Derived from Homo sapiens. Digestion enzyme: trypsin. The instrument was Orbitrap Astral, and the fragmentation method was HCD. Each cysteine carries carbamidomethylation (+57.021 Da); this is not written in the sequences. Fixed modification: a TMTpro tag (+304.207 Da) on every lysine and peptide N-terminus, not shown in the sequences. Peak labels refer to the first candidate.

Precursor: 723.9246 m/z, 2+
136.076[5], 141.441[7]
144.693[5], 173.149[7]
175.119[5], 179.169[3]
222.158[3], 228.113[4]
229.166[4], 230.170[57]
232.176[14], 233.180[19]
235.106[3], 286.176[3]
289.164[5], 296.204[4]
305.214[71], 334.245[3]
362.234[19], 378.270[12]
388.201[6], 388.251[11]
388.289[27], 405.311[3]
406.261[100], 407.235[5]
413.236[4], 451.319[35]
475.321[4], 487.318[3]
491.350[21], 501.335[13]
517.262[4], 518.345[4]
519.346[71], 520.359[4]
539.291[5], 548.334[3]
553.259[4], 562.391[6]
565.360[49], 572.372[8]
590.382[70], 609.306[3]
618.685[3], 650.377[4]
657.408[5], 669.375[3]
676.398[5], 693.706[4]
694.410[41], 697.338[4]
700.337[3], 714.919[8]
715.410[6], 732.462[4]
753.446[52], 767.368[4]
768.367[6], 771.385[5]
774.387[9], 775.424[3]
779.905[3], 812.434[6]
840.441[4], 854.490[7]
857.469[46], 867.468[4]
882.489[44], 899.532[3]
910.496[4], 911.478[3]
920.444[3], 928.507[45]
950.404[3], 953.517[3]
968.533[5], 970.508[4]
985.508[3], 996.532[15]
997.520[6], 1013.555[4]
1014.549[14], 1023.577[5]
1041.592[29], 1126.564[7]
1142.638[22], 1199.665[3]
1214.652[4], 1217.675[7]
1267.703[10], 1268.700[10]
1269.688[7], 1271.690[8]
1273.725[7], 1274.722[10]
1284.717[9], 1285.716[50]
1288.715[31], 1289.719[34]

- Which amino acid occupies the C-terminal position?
  K, that is, lysine.

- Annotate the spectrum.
  y1+ (451.319), y2+ (565.360), y3+ (694.410), y4+ (857.469), y5+ (928.507), y6+ (1041.592), b1+ (406.261), b2+ (519.346), b3+ (590.382), b4+ (753.446), b5+ (882.489), b6+ (996.532), y2-NH3+ (548.334), y3-H2O+ (676.398), y4-NH3+ (840.441), y5-H2O+ (910.496), y5-NH3+ (911.478), y6-H2O+ (1023.577), b2-H2O+ (501.335), b3-H2O+ (572.372), a1+ (378.270), a2+ (491.350), a3+ (562.391), a5+ (854.490), a6+ (968.533), parent-H2O++ (714.919), parent-NH3++ (715.410), int AY (235.106), imm Y (136.076), cleaved tag (305.214)

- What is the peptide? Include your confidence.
  TIAYENK
Certainty: very high

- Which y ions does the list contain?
  y1, y2, y3, y4, y5 and y6.

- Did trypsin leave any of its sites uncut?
  No site was missed.